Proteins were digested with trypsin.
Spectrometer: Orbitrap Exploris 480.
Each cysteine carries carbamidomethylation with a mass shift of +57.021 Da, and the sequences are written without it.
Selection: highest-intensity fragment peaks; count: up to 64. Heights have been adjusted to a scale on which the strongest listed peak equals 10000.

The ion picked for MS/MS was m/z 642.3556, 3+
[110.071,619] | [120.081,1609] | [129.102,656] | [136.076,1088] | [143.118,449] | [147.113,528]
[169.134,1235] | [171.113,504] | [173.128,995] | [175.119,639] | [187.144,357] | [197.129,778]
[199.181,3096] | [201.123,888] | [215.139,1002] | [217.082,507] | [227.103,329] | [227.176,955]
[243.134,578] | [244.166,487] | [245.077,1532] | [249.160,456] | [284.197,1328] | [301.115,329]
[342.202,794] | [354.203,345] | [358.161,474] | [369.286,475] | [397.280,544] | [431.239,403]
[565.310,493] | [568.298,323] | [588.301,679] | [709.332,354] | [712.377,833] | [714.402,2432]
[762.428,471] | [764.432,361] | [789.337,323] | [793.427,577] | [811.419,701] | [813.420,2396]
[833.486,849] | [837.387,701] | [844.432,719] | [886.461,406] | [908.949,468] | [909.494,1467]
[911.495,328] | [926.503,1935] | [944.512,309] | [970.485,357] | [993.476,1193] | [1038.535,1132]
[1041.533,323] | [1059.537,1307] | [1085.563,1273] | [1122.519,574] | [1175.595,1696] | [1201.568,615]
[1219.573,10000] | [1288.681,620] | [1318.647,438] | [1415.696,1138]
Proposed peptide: LIGLLPVPEGVQYDHFK (almost certain)
Calculated monoisotopic mass: 1924.0458 Da | Mass error: -0.4 ppm | Matched intensity: 48% | Cleavages seen: 12 of 16
Ion assignments: 110.071 imm. H, 120.081 imm. F, 129.102 y1-H2O, 136.076 imm. Y, 143.118 int(IG-CO), 147.113 y1, 169.134 int(PV-CO), 171.113 int(IG), 197.129 int(PV), 199.181 a2, 227.103 int(PE), 227.176 b2, 284.197 b3, 369.286 a4, 397.280 b4, 431.239 y3, 709.332 y5, 837.387 y6, 993.476 y8, 1122.519 y9, 1201.568 y10-H2O, 1219.573 y10, 1318.647 y11, 1415.696 y12
Likely co-fragmented peptide: DEILTFYLNR (2+), giving 175.119 y1, 245.077 b2, 358.161 b3, 565.310 y4, 712.377 y5, 813.420 y6, 926.503 y7